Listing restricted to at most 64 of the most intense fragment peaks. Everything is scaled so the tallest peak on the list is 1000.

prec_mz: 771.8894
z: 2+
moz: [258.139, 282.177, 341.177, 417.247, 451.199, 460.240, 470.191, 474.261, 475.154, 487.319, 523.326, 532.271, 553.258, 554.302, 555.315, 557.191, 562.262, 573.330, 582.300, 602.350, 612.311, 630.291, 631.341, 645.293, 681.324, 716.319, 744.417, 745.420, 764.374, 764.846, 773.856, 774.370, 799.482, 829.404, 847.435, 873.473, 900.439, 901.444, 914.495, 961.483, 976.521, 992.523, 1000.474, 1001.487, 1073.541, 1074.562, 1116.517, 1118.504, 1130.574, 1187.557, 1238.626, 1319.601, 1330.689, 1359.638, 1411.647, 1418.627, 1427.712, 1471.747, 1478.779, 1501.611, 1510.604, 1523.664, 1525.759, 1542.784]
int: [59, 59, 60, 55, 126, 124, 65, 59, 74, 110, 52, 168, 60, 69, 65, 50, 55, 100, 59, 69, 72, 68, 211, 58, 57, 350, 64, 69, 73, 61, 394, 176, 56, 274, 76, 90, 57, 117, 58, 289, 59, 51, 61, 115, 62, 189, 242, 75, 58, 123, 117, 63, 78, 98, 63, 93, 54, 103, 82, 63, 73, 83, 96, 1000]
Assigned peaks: 961.483 -> y8 | 1074.562 -> y9 | 451.199 -> b4-H2O | 487.319 -> y4 | 847.435 -> y7 | 554.302 -> a5 | 582.300 -> b5
Sequence: FASYINNDMVLQK (prob. 0.90)
Mods: none | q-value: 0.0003 | From protein: Sialate O-acetylesterase (SIAE, Q9HAT2) | Observed mass: 1541.764 Da | Residues the ladder does not order: F1-Y4, N7-M9, V10-K13

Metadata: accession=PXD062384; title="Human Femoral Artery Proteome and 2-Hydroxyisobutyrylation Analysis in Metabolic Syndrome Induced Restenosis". Sample species: Homo sapiens. The proteins underwent trypsin digestion. Instrument = timsTOF Pro. Multiply charged fragments may be listed at their singly charged m/z, since the data were charge-deconvoluted.